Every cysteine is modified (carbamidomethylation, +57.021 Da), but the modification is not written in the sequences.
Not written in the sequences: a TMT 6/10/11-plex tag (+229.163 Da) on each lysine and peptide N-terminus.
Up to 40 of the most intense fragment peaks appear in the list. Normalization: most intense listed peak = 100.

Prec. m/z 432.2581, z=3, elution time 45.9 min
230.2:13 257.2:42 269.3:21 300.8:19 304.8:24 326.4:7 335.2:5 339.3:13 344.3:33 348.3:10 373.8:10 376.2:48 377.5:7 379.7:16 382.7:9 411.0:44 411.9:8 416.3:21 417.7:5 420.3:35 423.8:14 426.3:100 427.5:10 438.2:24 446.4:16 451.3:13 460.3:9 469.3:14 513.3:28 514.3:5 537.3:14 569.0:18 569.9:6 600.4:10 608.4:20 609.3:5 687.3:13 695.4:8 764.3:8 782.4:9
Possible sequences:
- AHVASSHK - 0.99
Modified residues: only the fixed ones | Monoisotopic mass: 1293.7559 Da | Error: -2.7 ppm | Intensity explained: 74% | Bond coverage: 6 of 7 | Neutral mass: 1293.752 Da | Peptide ends: one end was not made by the enzyme | Order taken from the database: A1-H2
Fragment ions:
  376.2 y1 +K
  513.3 y2 +H
  257.2 y2^2
  600.4 y3 +S
  300.8 y3^2
  687.3 y4 +S
  344.3 y4^2
  379.7 y5^2 +A
  438.2 b2 +AH
  537.3 b3 +V
  269.3 b3^2
  608.4 b4 +A
  304.8 b4^2
  695.4 b5 +S
  348.3 b5^2
  782.4 b6 +S
  460.3 b7^2 +H
  335.2 y4-H2O^2
  339.3 b5-H2O^2
  764.3 b6-H2O
  382.7 b6-H2O^2
  451.3 b7-H2O^2
  420.3 b2-H2O or y6-H2O^2
  426.3 precursor-H2O^3
  514.3 y2 iso1
  609.3 b4 iso1

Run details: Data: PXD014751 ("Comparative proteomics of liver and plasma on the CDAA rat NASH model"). Taxonomy: Rattus norvegicus. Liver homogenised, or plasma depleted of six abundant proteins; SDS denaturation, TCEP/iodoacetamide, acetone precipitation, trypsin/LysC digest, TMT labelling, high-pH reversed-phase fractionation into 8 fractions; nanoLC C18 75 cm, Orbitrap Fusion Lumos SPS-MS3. The proteins underwent trypsin digestion. Setup: Orbitrap Fusion Lumos, CID. Fragment tolerance: 0.5 m/z.